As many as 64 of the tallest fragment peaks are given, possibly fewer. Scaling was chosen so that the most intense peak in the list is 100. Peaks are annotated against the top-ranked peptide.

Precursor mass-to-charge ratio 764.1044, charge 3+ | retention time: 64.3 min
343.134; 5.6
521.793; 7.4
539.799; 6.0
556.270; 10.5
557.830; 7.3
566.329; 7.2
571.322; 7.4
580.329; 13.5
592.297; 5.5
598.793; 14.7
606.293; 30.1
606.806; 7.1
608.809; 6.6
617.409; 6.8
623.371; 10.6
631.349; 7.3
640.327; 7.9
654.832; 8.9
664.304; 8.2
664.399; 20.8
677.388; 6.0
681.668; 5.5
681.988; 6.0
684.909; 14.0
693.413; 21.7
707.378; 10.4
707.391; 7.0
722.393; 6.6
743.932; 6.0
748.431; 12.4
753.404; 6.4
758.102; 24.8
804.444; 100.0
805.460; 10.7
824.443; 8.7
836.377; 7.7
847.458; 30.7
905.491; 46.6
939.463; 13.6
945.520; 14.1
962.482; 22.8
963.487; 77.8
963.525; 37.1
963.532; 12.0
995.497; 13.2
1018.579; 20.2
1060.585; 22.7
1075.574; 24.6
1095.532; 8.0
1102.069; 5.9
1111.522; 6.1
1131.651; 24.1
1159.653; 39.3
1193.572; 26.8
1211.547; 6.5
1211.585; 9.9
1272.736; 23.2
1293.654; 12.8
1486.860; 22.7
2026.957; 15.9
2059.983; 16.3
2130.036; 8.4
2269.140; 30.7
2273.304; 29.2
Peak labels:
| m/z | ion |
|---|---|
| 521.793 | b10-18^2 |
| 557.830 | y11-17^2 |
| 566.329 | y11^2 |
| 571.322 | b11-18^2 |
| 580.329 | b11^2 |
| 664.399 | y13^2 |
| 684.909 | b13-17^2 |
| 693.413 | b13^2 |
| 707.391 | y7 |
| 743.932 | b14^2 |
| 748.431 | b7 |
| 758.102 | precursor-18^3 |
| 804.444 | y8 |
| 905.491 | y9 |
| 945.520 | b9-18 |
| 963.525 | b9 |
| 1018.579 | y10 |
| 1060.585 | b10 |
| 1131.651 | y11 |
| 1159.653 | b11 |
| 1272.736 | b12 |
| 1486.860 | b14 |
Top hit: IVHGLDLSQPVLLTPSSTATIK - 90%
Elemental formula: C103H176N26O32 | Calculated monoisotopic mass: 2289.2944 Da | Error: -1.3 ppm | Taxon: Chlamydomonas reinhardtii | Order not shown by the fragments: I1-L7, S8-Q9, S16-K22

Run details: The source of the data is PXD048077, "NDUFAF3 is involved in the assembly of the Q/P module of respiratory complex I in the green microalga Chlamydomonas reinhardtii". Organism of origin: Chlamydomonas reinhardtii. Recorded for this sample: material: purified mitochondria; extract: immunoprecipitation eluate. The digesting enzyme was trypsin. Note that the instrument was Q Exactive.